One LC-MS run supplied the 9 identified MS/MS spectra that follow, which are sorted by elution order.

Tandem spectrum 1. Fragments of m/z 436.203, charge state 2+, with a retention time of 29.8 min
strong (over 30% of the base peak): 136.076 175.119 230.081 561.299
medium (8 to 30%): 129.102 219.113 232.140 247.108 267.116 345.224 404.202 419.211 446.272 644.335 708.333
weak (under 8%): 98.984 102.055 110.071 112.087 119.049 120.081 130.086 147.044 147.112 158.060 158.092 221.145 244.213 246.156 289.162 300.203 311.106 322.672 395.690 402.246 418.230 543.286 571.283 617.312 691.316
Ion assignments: 175.119 -> y1, 232.140 -> y2, 345.224 -> y3, 446.272 -> y4, 561.299 -> y5, 708.333 -> y6, 311.106 -> b2, 158.092 -> y1-17, 543.286 -> y5-18, 644.335 -> y6-64, 247.108 -> b2-64, 404.202 -> precursor-64^2+, 112.087 -> R-17 immonium, 136.076 -> Y immonium
Rank 1: YM[Oxidation]DTLGR, 99%
Molecular formula: C36H58N10O13S | Explained intensity: 65% | Taxon: Entamoeba histolytica | Residues whose order the peaks leave open: none

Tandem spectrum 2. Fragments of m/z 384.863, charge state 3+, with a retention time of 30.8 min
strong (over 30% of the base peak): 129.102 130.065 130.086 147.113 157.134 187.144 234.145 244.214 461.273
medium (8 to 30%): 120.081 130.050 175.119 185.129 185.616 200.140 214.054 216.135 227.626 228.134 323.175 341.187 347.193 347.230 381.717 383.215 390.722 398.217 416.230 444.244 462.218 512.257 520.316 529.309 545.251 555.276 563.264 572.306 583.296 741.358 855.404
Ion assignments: 147.113 -> y1, 234.145 -> y2, 347.230 -> y3, 461.273 -> y4, 462.218 -> b3, 563.264 -> b4, 129.102 -> y1-18, 130.086 -> y1-17, 216.135 -> y2-18, 444.244 -> y4-17, 572.306 -> y5-18, 398.217 -> b3-64, 545.251 -> b4-18
Rank 1: KWM[Oxidation]TENISK, 99%
Molecular formula: C50H81N13O16S | Explained intensity: 44% | Taxon: Entamoeba histolytica | Residues whose order the peaks leave open: K1-M3
Another precursor seems to contribute: LAINGTAEAHR/3 at m/z 384.88, with 175.119 -> y1, 185.129 -> b2, 383.215 -> y3, 512.257 -> y4, 583.296 -> y5, 855.404 -> y8

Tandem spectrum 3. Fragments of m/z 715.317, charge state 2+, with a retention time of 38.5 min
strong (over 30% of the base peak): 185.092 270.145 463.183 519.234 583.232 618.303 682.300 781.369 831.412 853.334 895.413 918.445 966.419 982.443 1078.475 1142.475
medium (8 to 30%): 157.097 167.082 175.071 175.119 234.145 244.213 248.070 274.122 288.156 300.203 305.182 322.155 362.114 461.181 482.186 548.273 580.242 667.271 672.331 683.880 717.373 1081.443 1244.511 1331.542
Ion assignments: 175.119 -> y1, 322.155 -> y2, 482.186 -> y3, 583.232 -> y4, 682.300 -> y5, 781.369 -> y6, 895.413 -> y7, 982.443 -> y8, 1142.475 -> y9, 175.071 -> b2, 288.156 -> b3, 519.234 -> y4-64, 618.303 -> y5-64, 717.373 -> y6-64, 831.412 -> y7-64, 918.445 -> y8-64, 1078.475 -> y9-64, 270.145 -> b3-18, 362.114 -> C[Carbamidomethyl]SN internal, 461.181 -> C[Carbamidomethyl]SNV internal
Rank 1: SSIC[Carbamidomethyl]SNVVTC[Carbamidomethyl]M[Oxidation]R, 99%
Molecular formula: C54H96N18O21S3 | Explained intensity: 64% | Taxon: Entamoeba histolytica | Residues whose order the peaks leave open: none

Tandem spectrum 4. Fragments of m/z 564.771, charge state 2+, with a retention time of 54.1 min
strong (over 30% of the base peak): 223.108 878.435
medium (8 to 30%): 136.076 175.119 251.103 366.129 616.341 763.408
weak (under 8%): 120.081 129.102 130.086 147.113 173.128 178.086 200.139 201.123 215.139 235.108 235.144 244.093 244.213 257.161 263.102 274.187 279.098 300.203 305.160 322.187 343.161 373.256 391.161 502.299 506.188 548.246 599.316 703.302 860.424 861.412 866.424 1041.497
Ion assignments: 175.119 -> y1, 274.187 -> y2, 373.256 -> y3, 502.299 -> y4, 616.341 -> y5, 763.408 -> y6, 878.435 -> y7, 1041.497 -> y8, 251.103 -> b2, 366.129 -> b3, 257.161 -> y2-17, 599.316 -> y5-17, 860.424 -> y7-18, 861.412 -> y7-17, 223.108 -> a2, 235.108 -> DF-28 internal, 244.093 -> NE internal, 263.102 -> DF internal, 279.098 -> YD internal, 343.161 -> NEV internal, 391.161 -> FNE internal, 506.188 -> DFNE internal, 120.081 -> F immonium, 136.076 -> Y immonium
Rank 1: SYDFNEVVR, 99%
Molecular formula: C50H73N13O17 | Explained intensity: 89% | Residues whose order the peaks leave open: none

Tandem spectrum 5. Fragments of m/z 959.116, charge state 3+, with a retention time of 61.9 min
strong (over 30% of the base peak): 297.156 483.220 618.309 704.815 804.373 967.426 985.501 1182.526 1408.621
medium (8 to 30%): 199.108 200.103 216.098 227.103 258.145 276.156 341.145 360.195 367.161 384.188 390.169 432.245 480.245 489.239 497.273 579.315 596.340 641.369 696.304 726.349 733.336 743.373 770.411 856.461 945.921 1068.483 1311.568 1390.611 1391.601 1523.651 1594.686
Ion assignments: 276.156 -> y2, 432.245 -> y4, 618.309 -> y6, 733.336 -> y7, 804.373 -> y8, 1068.483 -> y10, 1182.526 -> y11, 1311.568 -> y12, 1408.621 -> y13, 704.815 -> y13^2+, 1523.651 -> y14, 1594.686 -> y15, 945.921 -> y18^2+, 216.098 -> b2, 384.188 -> b4, 497.273 -> b5, 596.340 -> b6, 743.373 -> b7, 856.461 -> b8, 985.501 -> b9, 258.145 -> y2-18, 1390.611 -> y13-18, 1391.601 -> y13-17, 696.304 -> y13-17^2+, 367.161 -> b4-17, 480.245 -> b5-17, 579.315 -> b6-17, 726.349 -> b7-17, 199.108 -> EP-28 internal, 200.103 -> AQ internal, 227.103 -> EP internal, 297.156 -> PAQ internal, 341.145 -> PEN internal, 360.195 -> IVM[Oxidation] internal, 390.169 -> M[Oxidation]IE internal, 483.220 -> PAQAD internal, 489.239 -> VM[Oxidation]IE internal, 641.369 -> PAIVM[Oxidation]I internal
Rank 1: QSPAIVM[Oxidation]IEPAQADPENTYADGEGVEK, 99%
Molecular formula: C122H191N31O47S | Explained intensity: 93% | Taxon: Entamoeba histolytica | Residues whose order the peaks leave open: Q1-S2, P3-A4, P10-Q12, T18-Y19, G22-E23, G24-V25, E26-K27

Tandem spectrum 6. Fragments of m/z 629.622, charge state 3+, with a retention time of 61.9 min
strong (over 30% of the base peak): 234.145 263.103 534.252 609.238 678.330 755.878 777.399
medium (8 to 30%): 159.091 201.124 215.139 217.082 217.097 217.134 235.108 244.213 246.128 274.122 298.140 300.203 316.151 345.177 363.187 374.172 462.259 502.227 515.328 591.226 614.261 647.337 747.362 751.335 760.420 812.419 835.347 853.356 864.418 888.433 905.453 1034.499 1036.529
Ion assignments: 234.145 -> y2, 363.187 -> y3, 462.259 -> y4, 678.330 -> y6, 777.399 -> y7, 905.453 -> y8, 1034.499 -> y9, 274.122 -> b2, 609.238 -> b5, 853.356 -> b7, 345.177 -> y3-18, 888.433 -> y8-17, 591.226 -> b5-18, 835.347 -> b7-18, 246.128 -> a2, 201.124 -> LS internal, 217.082 -> SE internal, 298.140 -> VSE-18 internal, 316.151 -> VSE internal, 374.172 -> PFE internal, 502.227 -> PFEQ internal
Rank 1: C[Carbamidomethyl]LSM[Oxidation]TPFEQVSEVESK, 99%
Molecular formula: C79H127N19O30S2 | Explained intensity: 54% | Taxon: Entamoeba histolytica | Residues whose order the peaks leave open: C1-L2, S3-T5, P6-F7, S11-E12, S15-K16

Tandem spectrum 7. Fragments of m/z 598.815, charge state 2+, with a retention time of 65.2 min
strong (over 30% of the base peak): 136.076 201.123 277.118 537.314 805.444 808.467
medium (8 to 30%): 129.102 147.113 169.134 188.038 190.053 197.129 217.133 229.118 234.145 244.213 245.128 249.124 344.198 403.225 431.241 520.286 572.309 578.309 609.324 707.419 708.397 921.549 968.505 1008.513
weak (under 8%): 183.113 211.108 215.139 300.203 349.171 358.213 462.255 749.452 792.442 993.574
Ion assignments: 147.113 -> y1, 234.145 -> y2, 349.171 -> y3, 462.255 -> y4, 609.324 -> y5, 708.397 -> y6, 805.444 -> y7, 403.225 -> y7^2+, 968.505 -> y8, 229.118 -> b2, 129.102 -> y1-18, 211.108 -> b2-18, 201.123 -> a2, 344.198 -> PVF internal, 572.309 -> PVFLD internal, 136.076 -> Y immonium
Rank 1: EVYPVFLDSK, 99%
Molecular formula: C57H85N11O17 | Explained intensity: 39% | Taxon: Entamoeba histolytica | Residues whose order the peaks leave open: E1-V2

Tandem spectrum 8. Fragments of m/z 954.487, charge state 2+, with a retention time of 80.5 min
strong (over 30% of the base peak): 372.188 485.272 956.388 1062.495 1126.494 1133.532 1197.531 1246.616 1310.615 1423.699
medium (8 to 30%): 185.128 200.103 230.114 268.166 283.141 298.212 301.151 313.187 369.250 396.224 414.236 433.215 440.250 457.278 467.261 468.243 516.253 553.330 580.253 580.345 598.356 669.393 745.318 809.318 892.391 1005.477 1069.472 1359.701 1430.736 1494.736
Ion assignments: 433.215 -> y5, 580.253 -> y6, 809.318 -> y8, 956.388 -> y9, 1069.472 -> y10, 1126.494 -> y11, 1197.531 -> y12, 1310.615 -> y13, 1423.699 -> y14, 1494.736 -> y15, 185.128 -> b2, 414.236 -> b4, 485.272 -> b5, 598.356 -> b6, 516.253 -> y6-64, 745.318 -> y8-64, 892.391 -> y9-64, 1005.477 -> y10-64, 1062.495 -> y11-64, 1133.532 -> y12-64, 1246.616 -> y13-64, 1359.701 -> y14-64, 1430.736 -> y15-64, 268.166 -> b3-18, 396.224 -> b4-18, 467.261 -> b5-18, 468.243 -> b5-17, 580.345 -> b6-18, 457.278 -> a5, 200.103 -> QA internal, 230.114 -> TQ internal, 283.141 -> ATQ-18 internal, 298.212 -> AIL internal, 301.151 -> ATQ internal, 313.187 -> QAI internal, 369.250 -> AILA internal, 372.188 -> ATQA internal
Rank 1: LATQAILAGIFNDM[Oxidation]GSGGR, 99%
Molecular formula: C81H134N24O27S | Explained intensity: 97% | Taxon: Entamoeba histolytica | Residues whose order the peaks leave open: L1-A2, T3-Q4, N12-D13, G15-R19

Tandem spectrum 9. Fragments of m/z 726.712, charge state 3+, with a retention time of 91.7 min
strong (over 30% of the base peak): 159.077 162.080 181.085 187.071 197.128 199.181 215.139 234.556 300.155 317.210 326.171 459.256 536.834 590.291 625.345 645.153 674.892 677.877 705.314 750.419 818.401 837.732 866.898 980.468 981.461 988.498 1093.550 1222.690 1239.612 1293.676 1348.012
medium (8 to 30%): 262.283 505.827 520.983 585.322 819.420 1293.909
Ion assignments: 459.256 -> y4, 750.419 -> y6, 980.468 -> y8, 1093.550 -> y9, 1293.676 -> y11, 187.071 -> b2, 300.155 -> b3, 159.077 -> a2
Rank 1: DAIIETIESILDDYKPSQK, 90%
Molecular formula: C96H156N22O35 | Explained intensity: 27% | Taxon: Entamoeba histolytica | Residues whose order the peaks leave open: D1-A2, I4-E8, S9-I10, Y14-K15, P16-K19

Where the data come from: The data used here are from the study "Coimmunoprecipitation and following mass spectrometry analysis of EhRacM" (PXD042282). The sample originates from Entamoeba histolytica HM-1:IMSS. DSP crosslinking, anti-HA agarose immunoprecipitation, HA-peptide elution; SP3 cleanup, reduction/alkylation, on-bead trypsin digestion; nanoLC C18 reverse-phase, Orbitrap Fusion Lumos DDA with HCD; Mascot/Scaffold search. Recorded for this sample: strain: HM-1:IMSS; material: trophozoites; genotype: HA-EhRacM overexpression; treatment: DSP crosslinking; medium: BIS medium; extract: anti-HA co-immunoprecipitation eluate. Digestion: trypsin. Spectra were acquired on Orbitrap Fusion Lumos.